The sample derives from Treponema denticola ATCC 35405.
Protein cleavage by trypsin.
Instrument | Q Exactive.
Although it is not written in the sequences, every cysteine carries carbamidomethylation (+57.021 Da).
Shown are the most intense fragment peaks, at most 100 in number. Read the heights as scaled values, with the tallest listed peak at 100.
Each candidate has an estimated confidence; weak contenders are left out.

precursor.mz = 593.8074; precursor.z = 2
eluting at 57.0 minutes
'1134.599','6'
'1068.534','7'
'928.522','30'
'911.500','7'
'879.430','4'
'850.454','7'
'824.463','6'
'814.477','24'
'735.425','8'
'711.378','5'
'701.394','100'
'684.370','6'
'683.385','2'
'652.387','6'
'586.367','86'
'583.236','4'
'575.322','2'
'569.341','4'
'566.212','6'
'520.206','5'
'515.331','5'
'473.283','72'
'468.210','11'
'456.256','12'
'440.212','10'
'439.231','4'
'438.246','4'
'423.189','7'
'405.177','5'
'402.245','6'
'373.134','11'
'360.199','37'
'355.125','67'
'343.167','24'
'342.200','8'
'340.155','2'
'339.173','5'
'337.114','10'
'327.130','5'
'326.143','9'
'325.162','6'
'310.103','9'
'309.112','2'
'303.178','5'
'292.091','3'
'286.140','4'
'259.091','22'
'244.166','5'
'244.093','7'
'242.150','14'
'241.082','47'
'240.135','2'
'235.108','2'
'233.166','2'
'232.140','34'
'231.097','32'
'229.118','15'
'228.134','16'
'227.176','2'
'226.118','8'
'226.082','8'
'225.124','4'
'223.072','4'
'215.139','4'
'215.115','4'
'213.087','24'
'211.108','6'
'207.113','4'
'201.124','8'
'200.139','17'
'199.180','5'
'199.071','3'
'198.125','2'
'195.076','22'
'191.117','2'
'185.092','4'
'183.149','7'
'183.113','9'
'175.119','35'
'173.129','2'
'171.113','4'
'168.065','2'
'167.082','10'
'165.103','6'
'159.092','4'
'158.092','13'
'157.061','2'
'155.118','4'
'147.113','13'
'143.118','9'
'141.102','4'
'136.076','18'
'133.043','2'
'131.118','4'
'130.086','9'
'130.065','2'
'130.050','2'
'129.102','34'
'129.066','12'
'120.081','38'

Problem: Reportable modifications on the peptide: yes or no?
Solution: No, none.

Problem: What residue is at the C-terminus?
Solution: Arginine, symbol R.

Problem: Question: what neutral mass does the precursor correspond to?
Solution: It comes to 1185.600 Da, via (m/z − 1.00728) × 2.

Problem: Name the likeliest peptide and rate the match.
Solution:
1. EENLDILQGR, confident, 99%

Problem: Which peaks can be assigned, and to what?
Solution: {"y1-17": 158.092, "y1": 175.119, "int. IL-28": 199.180, "int. NL-28": 200.139, "int. LD-28": 201.124, "y2-17": 215.115, "int. EN-18": 226.082, "int. IL": 227.176, "int. NL": 228.134, "int. LD": 229.118, "a2": 231.097, "y2": 232.140, "b2-18": 241.082, "int. LQ": 242.150, "int. EN": 244.093, "b2": 259.091, "int. LDI": 342.200, "b3-18": 355.125, "y3": 360.199, "b3": 373.134, "y4-17": 456.256, "b4-18": 468.210, "y4": 473.283, "y5-17": 569.341, "b5-18": 583.236, "y5": 586.367, "y6-18": 683.385, "y6-17": 684.370, "y6": 701.394, "y7": 814.477, "y8-17": 911.500, "y8": 928.522}

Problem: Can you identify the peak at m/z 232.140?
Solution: Peak at m/z 232.140, assigned y2: the last 2 residues (GR), charge 1+.

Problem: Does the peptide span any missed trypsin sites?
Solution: Zero.

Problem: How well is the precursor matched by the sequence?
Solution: The expected m/z is 593.8068, making the error +1.1 ppm.